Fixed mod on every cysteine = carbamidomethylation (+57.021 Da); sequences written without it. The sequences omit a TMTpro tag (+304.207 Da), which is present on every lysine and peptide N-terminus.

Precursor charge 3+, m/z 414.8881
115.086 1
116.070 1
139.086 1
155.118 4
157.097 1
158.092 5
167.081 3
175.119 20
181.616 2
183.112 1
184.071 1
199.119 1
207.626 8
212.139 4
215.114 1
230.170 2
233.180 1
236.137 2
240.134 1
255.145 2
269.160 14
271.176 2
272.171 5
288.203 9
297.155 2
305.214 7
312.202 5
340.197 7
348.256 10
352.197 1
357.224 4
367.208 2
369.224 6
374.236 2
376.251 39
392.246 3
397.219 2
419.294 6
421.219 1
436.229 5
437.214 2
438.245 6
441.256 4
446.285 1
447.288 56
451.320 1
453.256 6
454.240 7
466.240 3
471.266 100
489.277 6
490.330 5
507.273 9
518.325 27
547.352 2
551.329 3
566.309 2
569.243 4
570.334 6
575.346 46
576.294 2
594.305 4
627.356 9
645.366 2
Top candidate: AAAGVGGS(ph)LR (firm)
Elemental formula: C43[13C]7H89N14[15N]2O18P | Theoretical neutral mass: 1241.6454 Da | Precursor mass error: -2.3 ppm | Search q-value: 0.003 | Protein's organism: Homo sapiens | Measured neutral mass: 1241.642 Da
Ions assigned:
| m/z | ion |
|---|---|
| 157.097 | internal-GV |
| 158.092 | y1-NH3 |
| 175.119 | y1 |
| 207.626 | y4-H3PO4++ |
| 236.137 | y5-H3PO4++ |
| 271.176 | y2-NH3 |
| 288.203 | y2 |
| 305.214 | tag ion |
| 348.256 | a1 |
| 357.224 | y3-H3PO4 |
| 376.251 | b1 |
| 419.294 | a2 |
| 447.288 | b2 |
| 471.266 | y5-H3PO4 |
| 490.330 | a3 |
| 518.325 | b3 |
| 547.352 | a4 |
| 569.243 | y5 |
| 570.334 | y6-H3PO4 |
| 575.346 | b4 |
| 627.356 | y7-H3PO4 |

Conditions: The origin of the sample is Homo sapiens. The sample: strain: RPE1; material: cells; tmt mix: wild type and Cdh1 mutant, barasertib and untreated. Protein cleavage by trypsin. Fragmentation: HCD; instrument: Orbitrap Eclipse.